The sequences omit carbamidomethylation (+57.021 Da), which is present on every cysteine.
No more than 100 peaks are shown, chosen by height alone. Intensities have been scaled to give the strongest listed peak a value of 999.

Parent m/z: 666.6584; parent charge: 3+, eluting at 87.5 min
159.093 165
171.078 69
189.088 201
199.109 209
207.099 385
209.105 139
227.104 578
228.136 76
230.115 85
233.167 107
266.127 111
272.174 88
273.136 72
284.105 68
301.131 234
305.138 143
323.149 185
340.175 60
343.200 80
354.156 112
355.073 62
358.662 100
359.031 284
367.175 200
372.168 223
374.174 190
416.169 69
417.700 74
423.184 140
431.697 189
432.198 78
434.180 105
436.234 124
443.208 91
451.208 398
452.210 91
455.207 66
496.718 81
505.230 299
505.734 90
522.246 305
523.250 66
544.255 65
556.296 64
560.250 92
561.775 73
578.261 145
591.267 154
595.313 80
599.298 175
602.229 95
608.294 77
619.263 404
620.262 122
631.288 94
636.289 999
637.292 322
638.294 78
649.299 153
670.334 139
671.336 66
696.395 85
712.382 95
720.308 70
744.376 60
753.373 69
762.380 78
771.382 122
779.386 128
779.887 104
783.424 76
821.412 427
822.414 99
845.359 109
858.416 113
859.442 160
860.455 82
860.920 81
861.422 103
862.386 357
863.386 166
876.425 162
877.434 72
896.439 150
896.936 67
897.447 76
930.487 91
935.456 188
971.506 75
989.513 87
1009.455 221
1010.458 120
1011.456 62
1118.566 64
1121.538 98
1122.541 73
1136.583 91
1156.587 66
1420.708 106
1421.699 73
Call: ANHQANPEFLNLAHYATS
P(correct): 99%
PTMs: none
Precursor error: +7.1 ppm
Bonds covered: 14 of 17
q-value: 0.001
Observed mass: 1996.953 Da
Cleavage: one end was not made by the enzyme
Residues whose order the peaks leave open: A1-H3, T17-S18
Annotated peaks:
207.10	y2
578.26	y5
649.30	y6
762.38	y7
876.43	y8
989.51	y9
1136.58	y10
323.15	b3
451.21	b4
522.25	b5
636.29	b6
367.18	b7(2+)
862.39	b8
431.70	b8(2+)
1009.46	b9
505.23	b9(2+)
561.78	b10(2+)
1420.71	b13
779.39	b14(2+)
860.92	b15(2+)
896.44	b16(2+)
189.09	y2-18
560.25	y5-18
631.29	y6-18
744.38	y7-18
858.42	y8-18
971.51	y9-18
1118.57	y10-18
305.14	b3-18
434.18	b4-17
619.26	b6-17
358.66	b7-17(2+)
845.36	b8-17
496.72	b9-17(2+)
608.29	a6
199.11	int. PE-28
209.11	int. AH
227.10	int. PE
228.14	int. LN
266.13	int. HQ
273.14	int. HY-28
301.13	int. HY
372.17	int. AHY
374.17	int. PEF
436.23	int. NLAH
443.21	int. AHYA
432.20	b8(2+)+i
452.21	b4+i
505.73	b9(2+)+i
523.25	b5+i
620.26	b6-17+i
637.29	b6+i
638.29	b6+2i
779.89	b14(2+)+i
861.42	b15(2+)+i
863.39	b8+i
877.43	y8+i
896.94	b16(2+)+i
1010.46	b9+i
1011.46	b9+2i

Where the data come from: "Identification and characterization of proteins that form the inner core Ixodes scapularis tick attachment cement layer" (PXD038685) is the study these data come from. Organisms in this study: Ixodes scapularis and Oryctolagus cuniculus. Sample details: extract: urea protein extract, trypsin digest. The proteins were cleaved with trypsin. Acquisition was done on Q Exactive HF.